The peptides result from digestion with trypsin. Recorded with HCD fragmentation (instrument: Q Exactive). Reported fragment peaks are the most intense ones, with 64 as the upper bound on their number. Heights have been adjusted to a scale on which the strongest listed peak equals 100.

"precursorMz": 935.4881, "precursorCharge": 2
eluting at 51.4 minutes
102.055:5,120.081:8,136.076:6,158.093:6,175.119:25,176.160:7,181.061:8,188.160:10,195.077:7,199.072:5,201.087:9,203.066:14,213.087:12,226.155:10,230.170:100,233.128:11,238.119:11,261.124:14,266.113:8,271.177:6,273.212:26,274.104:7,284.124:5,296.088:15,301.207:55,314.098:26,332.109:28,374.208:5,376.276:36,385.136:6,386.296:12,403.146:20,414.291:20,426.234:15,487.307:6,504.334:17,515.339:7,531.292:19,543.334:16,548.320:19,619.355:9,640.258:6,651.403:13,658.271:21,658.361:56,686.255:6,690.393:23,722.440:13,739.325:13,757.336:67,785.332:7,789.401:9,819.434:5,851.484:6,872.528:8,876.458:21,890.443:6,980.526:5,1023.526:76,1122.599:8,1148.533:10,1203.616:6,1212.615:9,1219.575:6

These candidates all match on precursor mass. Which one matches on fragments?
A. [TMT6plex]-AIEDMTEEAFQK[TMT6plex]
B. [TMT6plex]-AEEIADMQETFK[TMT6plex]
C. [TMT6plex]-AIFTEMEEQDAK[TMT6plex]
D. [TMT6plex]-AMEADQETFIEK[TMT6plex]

Answer A: [TMT6plex]-AIEDMTEEAFQK[TMT6plex].

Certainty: 99%
Marked peaks:
230.170 intact tag
658.361 b4
301.207 b1
376.276 y1
273.212 a1
414.291 b2
504.334 y2
543.334 b3
722.440 y4
651.403 y3
386.296 a2
1148.533 b8
1212.615 y8
789.401 b5
120.081 Imm-F
515.339 a3
487.307 y2-NH3
851.484 y5
1219.575 b9
890.443 b6
102.055 Imm-E
980.526 y6